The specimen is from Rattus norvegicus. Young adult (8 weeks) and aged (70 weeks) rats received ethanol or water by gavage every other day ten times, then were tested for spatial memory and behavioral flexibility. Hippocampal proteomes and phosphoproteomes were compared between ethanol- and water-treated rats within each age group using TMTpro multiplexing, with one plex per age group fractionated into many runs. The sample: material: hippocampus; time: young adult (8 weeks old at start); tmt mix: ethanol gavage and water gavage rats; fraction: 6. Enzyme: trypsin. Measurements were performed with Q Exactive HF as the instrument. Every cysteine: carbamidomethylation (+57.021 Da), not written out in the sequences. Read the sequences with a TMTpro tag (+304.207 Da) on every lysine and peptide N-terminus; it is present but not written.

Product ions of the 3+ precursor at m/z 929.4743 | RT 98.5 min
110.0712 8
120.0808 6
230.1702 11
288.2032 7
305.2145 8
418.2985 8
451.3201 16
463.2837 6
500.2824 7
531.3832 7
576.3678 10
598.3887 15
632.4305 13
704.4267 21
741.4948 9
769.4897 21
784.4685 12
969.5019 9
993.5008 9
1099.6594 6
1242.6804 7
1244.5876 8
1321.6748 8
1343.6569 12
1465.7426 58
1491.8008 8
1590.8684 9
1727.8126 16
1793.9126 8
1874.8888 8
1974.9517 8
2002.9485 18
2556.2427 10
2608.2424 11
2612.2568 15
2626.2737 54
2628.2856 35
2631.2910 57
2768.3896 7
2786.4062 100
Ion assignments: 451.3201 [y1]; 598.3887 [y2]; 784.4685 [y3]; 1465.7426 [y9]; 1793.9126 [y13]; 463.2837 [b2]; 576.3678 [b3]; 704.4267 [b4]; 993.5008 [b6]; 1321.6748 [b10]; 1727.8126 [b14]; 1874.8888 [b15]; 2002.9485 [b16]; 1974.9517 [a16]; 2786.4062 [precursor]; 120.0808 [immonium F]; 305.2145 [whole tag]
Leading candidate: GTLQCEASAVPSAEFQWFK plus a sodium ion in place of a proton (+21.982 Da), site not determined (0.90)
Protein's organism: Rattus norvegicus